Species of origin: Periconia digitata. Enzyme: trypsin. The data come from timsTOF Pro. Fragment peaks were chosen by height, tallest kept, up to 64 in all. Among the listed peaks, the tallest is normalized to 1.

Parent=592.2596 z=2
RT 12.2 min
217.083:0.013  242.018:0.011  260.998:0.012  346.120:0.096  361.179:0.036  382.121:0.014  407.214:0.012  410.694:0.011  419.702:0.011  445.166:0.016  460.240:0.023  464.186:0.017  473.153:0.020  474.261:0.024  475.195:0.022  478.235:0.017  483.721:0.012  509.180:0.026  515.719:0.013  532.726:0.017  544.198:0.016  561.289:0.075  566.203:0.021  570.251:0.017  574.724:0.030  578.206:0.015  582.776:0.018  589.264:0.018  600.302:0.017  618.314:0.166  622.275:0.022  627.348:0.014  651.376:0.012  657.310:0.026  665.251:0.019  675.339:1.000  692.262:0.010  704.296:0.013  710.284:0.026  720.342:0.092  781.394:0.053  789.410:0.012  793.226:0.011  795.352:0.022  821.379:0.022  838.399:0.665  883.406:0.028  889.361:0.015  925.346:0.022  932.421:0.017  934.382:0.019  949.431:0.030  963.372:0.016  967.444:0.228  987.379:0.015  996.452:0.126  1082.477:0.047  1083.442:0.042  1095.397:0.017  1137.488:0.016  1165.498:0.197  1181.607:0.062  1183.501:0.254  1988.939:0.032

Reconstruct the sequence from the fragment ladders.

With a charge of 2+, the precursor at m/z 592.2596 amounts to 1182.505 Da as a neutral molecule.

From a start of water plus a proton (19.018), the y ions read from the C-terminal end:
y ion 361.179: +342.161 = a gap, perhaps R + W
y ion 474.261: +113.082 = L/I
y ion 561.289: +87.028 = S
y ion 618.314: +57.025 = G
y ion 675.339: +57.025 = G
y ion 838.399: +163.060 = Y
y ion 967.444: +129.045 = E
y ion 1082.477: +115.033 = D
From the last y ion to the whole peptide (MH+): 101.03 = T

Reading from the N-terminal end, the b series starts at a proton (1.007):
b2 217.083: +216.076 = a gap, perhaps D + T, or E + S
b3 346.120: +129.037 = E
b4 509.180: +163.060 = Y
b5 566.203: +57.023 = G

Combined: TDEYGGSL[gap 342.161]. These steps give only the mass of each gap. Leu and Ile weigh the same, so both are written L.

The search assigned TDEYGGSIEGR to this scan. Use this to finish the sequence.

342.161 Da is EGR, whose residues add up to 342.165.
Peptide mass: 1182.515 Da (calculated).

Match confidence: high
Peak annotations:
| m/z | ion |
|---|---|
| 361.179 | y3 |
| 474.261 | y4 |
| 561.289 | y5 |
| 618.314 | y6 |
| 675.339 | y7 |
| 838.399 | y8 |
| 419.702 | y8++ |
| 967.444 | y9 |
| 1082.477 | y10 |
| 217.083 | b2 |
| 346.120 | b3 |
| 509.180 | b4 |
| 566.203 | b5 |
| 600.302 | y6-H2O |
| 821.379 | y8-NH3 |
| 410.694 | y8-H2O++ |
| 949.431 | y9-H2O |
| 532.726 | y10-H2O++ |
| 934.382 | b9-H2O |